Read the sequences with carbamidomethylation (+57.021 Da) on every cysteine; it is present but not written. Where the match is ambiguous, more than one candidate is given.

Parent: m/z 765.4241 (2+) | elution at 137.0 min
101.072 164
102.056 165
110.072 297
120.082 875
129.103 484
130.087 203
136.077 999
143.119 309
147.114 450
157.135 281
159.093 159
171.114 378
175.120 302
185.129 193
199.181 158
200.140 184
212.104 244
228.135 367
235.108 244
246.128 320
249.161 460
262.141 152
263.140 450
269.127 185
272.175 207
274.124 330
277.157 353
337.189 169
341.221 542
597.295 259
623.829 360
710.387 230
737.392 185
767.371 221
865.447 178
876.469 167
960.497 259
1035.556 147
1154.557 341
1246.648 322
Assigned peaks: imm F 120.082; y1-H2O 129.103; y1 147.114; b2 171.114; y11²⁺ 623.829; y11 1246.648; a2 143.119; y1-NH3 130.087; y6 737.392; internal PNG 269.127; y7 865.447; imm Q 101.072; y2 262.141; y9 1035.556
Rank 1: GLLPNGIQSFLQDK
ID confidence: very strong, 99%
Also possible: none found
Elemental formula: C69H112N18O21
Precursor error: +5.7 ppm
Share of listed intensity explained: 36%
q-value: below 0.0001
Protein's organism: Candida albicans
Measured neutral mass: 1528.834 Da
Residues whose order the peaks leave open: G1-L2, P4-N5, G6-I7, S9-Q12

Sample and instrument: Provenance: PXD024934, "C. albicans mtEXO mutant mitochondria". The sample originates from Candida albicans. Sample conditions: material: isolated mitochondria; extract: FASP trypsin digest. Digestion: trypsin. The peptide ions were fragmented by HCD; the mass spectrometer was LTQ Orbitrap Elite.